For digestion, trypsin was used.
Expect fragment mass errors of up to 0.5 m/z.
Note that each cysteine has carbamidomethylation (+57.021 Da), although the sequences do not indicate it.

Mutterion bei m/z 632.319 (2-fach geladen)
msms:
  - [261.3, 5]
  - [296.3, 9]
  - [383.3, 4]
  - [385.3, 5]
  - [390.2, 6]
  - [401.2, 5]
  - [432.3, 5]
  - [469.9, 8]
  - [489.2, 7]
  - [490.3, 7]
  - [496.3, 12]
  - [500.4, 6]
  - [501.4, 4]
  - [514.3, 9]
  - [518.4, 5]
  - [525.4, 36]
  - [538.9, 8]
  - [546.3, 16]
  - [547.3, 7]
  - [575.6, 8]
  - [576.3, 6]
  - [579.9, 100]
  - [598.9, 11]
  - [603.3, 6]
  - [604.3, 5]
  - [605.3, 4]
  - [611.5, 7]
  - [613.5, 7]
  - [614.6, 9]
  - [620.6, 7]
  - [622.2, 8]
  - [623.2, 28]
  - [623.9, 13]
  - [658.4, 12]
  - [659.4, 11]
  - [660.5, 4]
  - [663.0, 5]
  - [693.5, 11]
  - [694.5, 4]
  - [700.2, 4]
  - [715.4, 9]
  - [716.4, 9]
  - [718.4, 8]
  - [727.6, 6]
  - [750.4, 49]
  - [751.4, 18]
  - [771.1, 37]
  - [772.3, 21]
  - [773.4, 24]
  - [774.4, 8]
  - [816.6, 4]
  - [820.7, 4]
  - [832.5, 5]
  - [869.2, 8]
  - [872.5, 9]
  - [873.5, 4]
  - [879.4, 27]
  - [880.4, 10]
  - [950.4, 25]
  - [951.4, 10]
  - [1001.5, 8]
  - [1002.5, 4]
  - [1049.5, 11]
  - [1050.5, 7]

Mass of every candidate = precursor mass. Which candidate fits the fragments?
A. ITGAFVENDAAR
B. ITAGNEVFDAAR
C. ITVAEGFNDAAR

Answer: C, ITVAEGFNDAAR. Compare the matched b and y ions: 10 for A, 6 for B and 13 for C.

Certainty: 99%
Peak identities:
296.3	b3-18
385.3	b4
432.3	y4
496.3	b5-18
514.3	b5
525.4	y10^2
546.3	y5
547.3	y5+i
623.2	parent-18^2
718.4	b7
750.4	y7
751.4	y7+i
832.5	b8
879.4	y8
880.4	y8+i
950.4	y9
951.4	y9+i
1001.5	b10-17
1002.5	b10-17+i
1049.5	y10
1050.5	y10+i